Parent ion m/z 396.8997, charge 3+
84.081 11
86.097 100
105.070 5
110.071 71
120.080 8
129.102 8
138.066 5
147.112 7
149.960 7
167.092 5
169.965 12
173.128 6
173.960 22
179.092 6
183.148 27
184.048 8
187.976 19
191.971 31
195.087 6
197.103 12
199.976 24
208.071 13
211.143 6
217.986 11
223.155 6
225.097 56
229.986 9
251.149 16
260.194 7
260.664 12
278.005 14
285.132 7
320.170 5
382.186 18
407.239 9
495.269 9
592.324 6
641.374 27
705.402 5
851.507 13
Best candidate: ISHPLPFHLK (highly likely)
PTMs: none | Formula: C58H89N15O12 | Calculated monoisotopic mass: 1187.6815 Da | Mass error: -3.6 ppm | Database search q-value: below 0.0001 | Organism: Nitrospira moscoviensis | Observed mass: 1187.677 Da
Peak identities: 84.081 immonium K-17, 86.097 immonium L/I, 110.071 immonium H, 120.080 immonium F, 129.102 y_1-18, 147.112 y_1, 173.128 a_2, 260.194 y_2, 320.170 b_3-18, 382.186 int. PFH, 495.269 int. LPFH, 592.324 int. PLPFH, 641.374 y_5, 851.507 y_7

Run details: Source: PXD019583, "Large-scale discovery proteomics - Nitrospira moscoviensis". Derived from Nitrospira moscoviensis. Sample conditions: run type: fraction series; strain: M-1; genome: NZ_CP011801.1; material: cells; medium: NOB mineral salts medium with nitrite; setting: membrane bioreactor, steady state; extract: soluble protein fraction, high pH reversed-phase fractionated; fraction: high pH fraction 8. Proteolysis was carried out with trypsin. Run on Q Exactive.